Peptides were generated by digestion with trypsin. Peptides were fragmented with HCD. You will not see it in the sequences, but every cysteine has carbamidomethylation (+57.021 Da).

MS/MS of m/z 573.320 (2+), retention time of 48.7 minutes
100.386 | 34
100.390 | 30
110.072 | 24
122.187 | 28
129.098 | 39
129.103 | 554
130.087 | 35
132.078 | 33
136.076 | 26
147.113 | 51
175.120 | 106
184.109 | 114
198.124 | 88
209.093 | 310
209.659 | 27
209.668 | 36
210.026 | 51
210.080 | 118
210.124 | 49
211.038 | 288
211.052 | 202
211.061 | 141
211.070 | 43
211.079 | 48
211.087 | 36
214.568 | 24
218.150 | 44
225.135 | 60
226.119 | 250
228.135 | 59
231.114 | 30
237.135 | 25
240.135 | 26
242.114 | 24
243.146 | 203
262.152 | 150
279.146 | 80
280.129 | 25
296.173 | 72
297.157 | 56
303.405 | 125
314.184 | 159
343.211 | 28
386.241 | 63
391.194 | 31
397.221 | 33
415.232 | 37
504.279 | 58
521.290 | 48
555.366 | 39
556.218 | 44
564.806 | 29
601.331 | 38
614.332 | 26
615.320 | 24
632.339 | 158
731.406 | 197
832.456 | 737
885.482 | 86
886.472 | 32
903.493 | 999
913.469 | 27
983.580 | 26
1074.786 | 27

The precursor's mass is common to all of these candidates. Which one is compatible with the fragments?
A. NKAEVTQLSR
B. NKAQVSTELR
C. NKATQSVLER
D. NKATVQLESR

Answer: D
b and y ions matched: 6 for A, 5 for B, 7 for C and 11 for D.

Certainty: secure
Peak annotations: {"903.493": "y8", "832.456": "y7", "226.119": "b2-NH3", "243.146": "b2", "731.406": "y6", "314.184": "b3", "632.339": "y5", "262.152": "y2", "175.120": "y1", "885.482": "y8-H2O", "296.173": "b3-H2O", "225.135": "b2-H2O", "228.135": "internal-VQ", "504.279": "y4", "297.157": "b3-NH3", "415.232": "b4", "397.221": "b4-H2O", "886.472": "y8-NH3", "391.194": "y3", "564.806": "p-NH3++", "614.332": "y5-H2O"}